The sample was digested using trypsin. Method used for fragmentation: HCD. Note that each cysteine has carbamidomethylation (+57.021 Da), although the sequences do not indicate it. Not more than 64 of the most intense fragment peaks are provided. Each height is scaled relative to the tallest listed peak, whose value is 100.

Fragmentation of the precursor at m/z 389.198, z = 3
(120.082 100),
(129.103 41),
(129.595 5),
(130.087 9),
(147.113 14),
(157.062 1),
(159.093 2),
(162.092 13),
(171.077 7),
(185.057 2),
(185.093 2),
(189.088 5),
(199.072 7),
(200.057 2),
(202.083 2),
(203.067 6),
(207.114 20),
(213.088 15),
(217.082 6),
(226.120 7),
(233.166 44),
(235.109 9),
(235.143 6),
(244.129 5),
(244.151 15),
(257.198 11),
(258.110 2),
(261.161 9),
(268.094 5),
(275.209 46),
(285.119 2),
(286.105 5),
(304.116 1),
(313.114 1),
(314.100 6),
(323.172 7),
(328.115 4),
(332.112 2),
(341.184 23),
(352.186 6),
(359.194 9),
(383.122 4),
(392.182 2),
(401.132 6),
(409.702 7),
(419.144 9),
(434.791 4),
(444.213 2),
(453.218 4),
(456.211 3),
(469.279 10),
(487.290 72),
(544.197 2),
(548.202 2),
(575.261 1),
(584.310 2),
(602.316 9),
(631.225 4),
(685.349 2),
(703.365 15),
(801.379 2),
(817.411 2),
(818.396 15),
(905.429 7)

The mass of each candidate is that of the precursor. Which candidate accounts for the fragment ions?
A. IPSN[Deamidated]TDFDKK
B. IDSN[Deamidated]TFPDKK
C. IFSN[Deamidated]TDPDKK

C. Series b and y, matched ions: 2 for A, 4 for B and 12 for C.

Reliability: 0.99
Assigned peaks: Imm-F at 120.082 | y4 at 487.290 | y2 at 275.209 | a2 at 233.166 | y1-H2O at 129.103 | int. PDK at 341.184 | int. FS-CO at 207.114 | int. DP at 213.088 | y7 at 818.396 | y4++ at 244.151 | y6 at 703.365 | y1 at 147.113 | y2-H2O at 257.198 | y4-H2O at 469.279 | y1-NH3 at 130.087 | int. FS at 235.109 | b2 at 261.161 | y5 at 602.316 | int. SN[Deamidated]TD at 419.144 | y8 at 905.429 | y7++ at 409.702 | int. N[Deamidated]T-H2O at 199.072 | int. N[Deamidated]TD-H2O at 314.100 | int. N[Deamidated]T at 217.082 | int. SN[Deamidated] at 203.067 | y6++ at 352.186 | y4-H2O++ at 235.143 | y2-NH3++ at 129.595 | int. N[Deamidated]T-CO at 189.088 | int. DK at 244.129 | int. SN[Deamidated]T-H2O at 286.105 | int. DPD at 328.115 | y8++ at 453.218 | int. DPDK at 456.211 | y7-NH3 at 801.379 | int. N[Deamidated]TD at 332.112 | int. SN[Deamidated]-H2O at 185.057 | int. DP-CO at 185.093 | y8-H2O++ at 444.213 | y6-H2O at 685.349 | y5-H2O at 584.310 | int. SN[Deamidated]T at 304.116